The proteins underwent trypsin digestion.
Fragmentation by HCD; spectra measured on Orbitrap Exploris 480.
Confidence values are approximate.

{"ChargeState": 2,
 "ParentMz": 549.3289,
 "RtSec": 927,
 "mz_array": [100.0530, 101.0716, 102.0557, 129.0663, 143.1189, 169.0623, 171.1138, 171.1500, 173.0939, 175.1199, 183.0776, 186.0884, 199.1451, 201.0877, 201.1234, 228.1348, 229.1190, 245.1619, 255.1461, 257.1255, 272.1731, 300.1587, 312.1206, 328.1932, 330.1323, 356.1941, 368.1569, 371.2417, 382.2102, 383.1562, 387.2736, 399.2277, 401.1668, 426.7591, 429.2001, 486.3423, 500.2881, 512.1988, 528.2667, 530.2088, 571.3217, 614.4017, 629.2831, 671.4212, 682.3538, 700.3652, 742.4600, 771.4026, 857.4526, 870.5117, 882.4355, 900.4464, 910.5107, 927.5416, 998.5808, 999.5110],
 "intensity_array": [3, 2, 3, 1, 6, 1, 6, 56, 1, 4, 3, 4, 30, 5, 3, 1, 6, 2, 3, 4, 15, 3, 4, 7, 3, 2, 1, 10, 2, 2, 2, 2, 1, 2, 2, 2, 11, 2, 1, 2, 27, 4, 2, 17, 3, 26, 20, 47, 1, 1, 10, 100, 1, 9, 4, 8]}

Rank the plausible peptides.
* VAGQAGGAVLVR (prob. 99%)

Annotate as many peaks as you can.
* 175.1199 = y1
* 387.2736 = y3
* 486.3423 = y4
* 614.4017 = y6
* 671.4212 = y7
* 742.4600 = y8
* 870.5117 = y9
* 927.5416 = y10
* 998.5808 = y11
* 171.1138 = b2
* 228.1348 = b3
* 356.1941 = b4
* 910.5107 = y10-NH3
* 143.1189 = a2
* 101.0716 = Q immonium
Likely interfering peptide: VVEAEAEVPR [z=2] - b2 199.1451, y2 272.1731, y3 371.2417, b4 399.2277, y4 500.2881, b5 528.2667, y5 571.3217, y6 700.3652, y7 771.4026, y8 900.4464, y9 999.5110